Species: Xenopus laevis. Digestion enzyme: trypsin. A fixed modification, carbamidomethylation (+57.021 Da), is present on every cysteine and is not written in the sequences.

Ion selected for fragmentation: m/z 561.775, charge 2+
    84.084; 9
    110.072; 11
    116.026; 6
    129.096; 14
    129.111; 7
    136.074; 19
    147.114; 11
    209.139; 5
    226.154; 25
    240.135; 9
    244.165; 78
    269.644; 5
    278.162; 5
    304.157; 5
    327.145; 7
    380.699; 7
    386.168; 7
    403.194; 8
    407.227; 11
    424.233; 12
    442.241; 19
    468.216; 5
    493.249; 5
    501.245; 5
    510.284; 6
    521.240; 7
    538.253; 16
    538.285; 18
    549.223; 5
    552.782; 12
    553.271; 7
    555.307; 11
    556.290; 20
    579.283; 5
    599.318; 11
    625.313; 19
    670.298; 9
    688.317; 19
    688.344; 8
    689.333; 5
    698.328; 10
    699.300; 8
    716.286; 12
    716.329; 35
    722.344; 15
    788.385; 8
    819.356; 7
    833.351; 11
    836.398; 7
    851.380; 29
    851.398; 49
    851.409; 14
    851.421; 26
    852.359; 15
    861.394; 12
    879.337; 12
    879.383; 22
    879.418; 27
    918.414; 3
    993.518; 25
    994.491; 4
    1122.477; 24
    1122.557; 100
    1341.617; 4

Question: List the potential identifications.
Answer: EGVRNCYPK
How sure: confident

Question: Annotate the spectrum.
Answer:
84.084: imm K-NH3
129.111: imm R
136.074: imm Y
147.114: y(1)
226.154: y(2)-H2O
244.165: y(2)
269.644: b(5)-H2O^2
407.227: y(3)
424.233: b(4)-H2O
442.241: b(4)
538.285: b(5)-H2O
552.782: p-H2O^2
553.271: p-NH3^2
556.290: b(5)
688.317: a(6)
698.328: b(6)-H2O
699.300: b(6)-NH3
716.329: b(6)
851.398: a(7)
861.394: b(7)-H2O
879.383: b(7)
993.518: y(8)
1122.557: p

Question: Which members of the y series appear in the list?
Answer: y1, y2, y3 and y8.

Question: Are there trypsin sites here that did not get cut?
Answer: 1, after R4.

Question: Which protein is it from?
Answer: IgGFc-binding protein (muc5acl.S, A0A8J0T7Q9), residues 1542 to 1550 (shared; other genes: 1).